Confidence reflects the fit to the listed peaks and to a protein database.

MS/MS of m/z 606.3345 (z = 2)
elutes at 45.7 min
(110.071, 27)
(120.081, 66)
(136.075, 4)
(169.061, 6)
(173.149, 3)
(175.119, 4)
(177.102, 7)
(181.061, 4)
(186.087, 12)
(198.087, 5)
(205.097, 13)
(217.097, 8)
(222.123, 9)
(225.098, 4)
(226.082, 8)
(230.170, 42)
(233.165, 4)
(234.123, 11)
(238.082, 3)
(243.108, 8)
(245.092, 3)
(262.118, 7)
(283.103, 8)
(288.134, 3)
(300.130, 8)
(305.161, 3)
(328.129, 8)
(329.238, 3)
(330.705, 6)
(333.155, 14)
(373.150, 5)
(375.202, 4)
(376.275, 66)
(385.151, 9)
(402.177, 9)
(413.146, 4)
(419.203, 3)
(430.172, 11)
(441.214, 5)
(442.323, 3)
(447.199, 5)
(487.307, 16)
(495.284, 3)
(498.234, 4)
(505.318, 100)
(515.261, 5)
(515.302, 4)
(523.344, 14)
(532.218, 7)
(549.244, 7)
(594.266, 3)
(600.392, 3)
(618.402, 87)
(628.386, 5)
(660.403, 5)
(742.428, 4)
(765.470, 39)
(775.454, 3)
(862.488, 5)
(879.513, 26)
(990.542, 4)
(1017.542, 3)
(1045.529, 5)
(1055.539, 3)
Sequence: FGQNFLEK[TMT6plex]
Confidence in the match: confident, 99%
Other candidates: n/a
Calculated monoisotopic mass: 1210.6549 Da
Precursor mass error: -0.4 ppm
Matched intensity: 71%
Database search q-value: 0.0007
Protein match: Sarcalumenin (Srl, Q7TQ48)
Residues: 164-171
Order not shown by the fragments: F1-G2
Annotation: imm. F (120.081) | a2 (177.102) | internal GQ (186.087) | b2 (205.097) | cleaved tag (230.170) | internal NF-CO (234.123) | internal QN (243.108) | internal NF (262.118) | internal GQN (300.130) | a3 (305.161) | b3 (333.155) | internal NFL (375.202) | y1 (376.275) | a4 (419.203) | b4-NH3 (430.172) | b4 (447.199) | y2-H2O (487.307) | y6-H2O^2 (495.284) | y2 (505.318) | b5 (594.266) | y3-H2O (600.392) | y3 (618.402) | y4 (765.470) | y5-NH3 (862.488) | y5 (879.513) | y6-NH3 (990.542)

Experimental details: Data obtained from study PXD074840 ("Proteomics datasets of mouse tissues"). The sample was obtained from Mus musculus. The sample: strain: C57BL/6N; sex: male and female mixed in TMT set. Digestion: trypsin. Precursors were fragmented using HCD; instrument: Orbitrap Exploris 240.